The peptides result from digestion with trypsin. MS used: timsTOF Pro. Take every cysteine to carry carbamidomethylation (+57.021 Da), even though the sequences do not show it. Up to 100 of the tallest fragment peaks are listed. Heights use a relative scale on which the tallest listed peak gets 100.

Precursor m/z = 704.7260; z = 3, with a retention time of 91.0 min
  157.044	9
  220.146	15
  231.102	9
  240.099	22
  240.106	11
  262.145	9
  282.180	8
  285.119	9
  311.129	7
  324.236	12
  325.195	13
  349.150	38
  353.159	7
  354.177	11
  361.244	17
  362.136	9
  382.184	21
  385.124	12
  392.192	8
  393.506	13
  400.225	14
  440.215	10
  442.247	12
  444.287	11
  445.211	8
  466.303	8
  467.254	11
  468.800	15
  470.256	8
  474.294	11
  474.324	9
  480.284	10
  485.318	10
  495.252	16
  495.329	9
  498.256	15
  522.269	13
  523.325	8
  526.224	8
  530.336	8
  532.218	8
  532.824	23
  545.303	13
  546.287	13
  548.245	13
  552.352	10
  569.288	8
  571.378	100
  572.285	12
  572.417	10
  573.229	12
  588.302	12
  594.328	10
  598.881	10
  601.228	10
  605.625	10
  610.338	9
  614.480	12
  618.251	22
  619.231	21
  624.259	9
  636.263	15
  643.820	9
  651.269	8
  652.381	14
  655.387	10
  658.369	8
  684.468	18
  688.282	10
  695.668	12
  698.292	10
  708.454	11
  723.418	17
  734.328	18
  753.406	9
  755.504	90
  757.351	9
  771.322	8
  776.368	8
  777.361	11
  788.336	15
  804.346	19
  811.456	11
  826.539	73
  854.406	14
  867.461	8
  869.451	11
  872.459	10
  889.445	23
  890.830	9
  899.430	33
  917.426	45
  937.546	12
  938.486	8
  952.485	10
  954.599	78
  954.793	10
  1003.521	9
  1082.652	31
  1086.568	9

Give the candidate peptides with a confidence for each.
YNAADTPALLQQAALPLLTK
Confidence in the match: 0.99

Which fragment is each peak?
571.378 is y5+, 755.504 is y7+, 954.599 is y9+, 826.539 is y8+, 917.426 is b9+, 349.150 is b3+, 899.430 is b9-H2O+, 1082.652 is y10+, 532.824 is y10-H2O++, 889.445 is a9+, 618.251 is b6-H2O+, 619.231 is b6-NH3+, 804.346 is b8+, 684.468 is y6+, 361.244 is y3+, 468.800 is y9-H2O++, 636.263 is b6+, 474.324 is y4+, 523.325 is int. PALLQ, 282.180 is int. PAL

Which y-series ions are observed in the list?
y3, y4, y5, y6, y7, y8, y9 and y10.

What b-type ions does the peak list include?
b3, b6, b8 and b9.

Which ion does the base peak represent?
m/z 571.378 is identified as y5+, representing the last 5 residues (PLLTK), charge 1+.